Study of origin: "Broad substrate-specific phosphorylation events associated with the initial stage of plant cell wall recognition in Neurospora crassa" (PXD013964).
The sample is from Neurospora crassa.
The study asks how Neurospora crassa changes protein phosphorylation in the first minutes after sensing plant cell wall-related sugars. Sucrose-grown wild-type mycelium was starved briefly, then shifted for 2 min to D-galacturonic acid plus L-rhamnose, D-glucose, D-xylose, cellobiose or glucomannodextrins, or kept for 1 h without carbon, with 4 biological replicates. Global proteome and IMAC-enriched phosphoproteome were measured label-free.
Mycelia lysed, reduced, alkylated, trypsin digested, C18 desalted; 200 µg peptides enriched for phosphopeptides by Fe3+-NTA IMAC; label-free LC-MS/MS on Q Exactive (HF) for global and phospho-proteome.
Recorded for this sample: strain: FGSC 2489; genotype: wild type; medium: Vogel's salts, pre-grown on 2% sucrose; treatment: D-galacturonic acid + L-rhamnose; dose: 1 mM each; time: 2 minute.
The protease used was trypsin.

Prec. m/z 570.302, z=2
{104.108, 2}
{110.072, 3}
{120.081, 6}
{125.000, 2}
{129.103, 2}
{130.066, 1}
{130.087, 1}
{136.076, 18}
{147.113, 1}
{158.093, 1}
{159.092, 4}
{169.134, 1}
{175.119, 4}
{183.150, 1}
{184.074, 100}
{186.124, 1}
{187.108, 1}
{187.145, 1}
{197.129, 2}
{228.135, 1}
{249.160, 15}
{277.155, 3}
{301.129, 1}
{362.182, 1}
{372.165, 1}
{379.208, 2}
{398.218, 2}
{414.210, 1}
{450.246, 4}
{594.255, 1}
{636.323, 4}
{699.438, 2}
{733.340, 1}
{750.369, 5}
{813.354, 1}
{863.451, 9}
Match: YILNWAFGR
ID confidence: firm
Modified residues: none
Formula: C56H78N14O12
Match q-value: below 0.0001
Neutral mass: 1138.589 Da
Marked peaks: y1 175.119 | y3 379.208 | y4 450.246 | y5 636.323 | y6 750.369 | y7 863.451 | b2 277.155 | y1-NH3 158.093 | y3-NH3 362.182 | y6-NH3 733.340 | a2 249.160 | int(NWA) 372.165 | imm. F 120.081 | imm. Y 136.076 | imm. W 159.092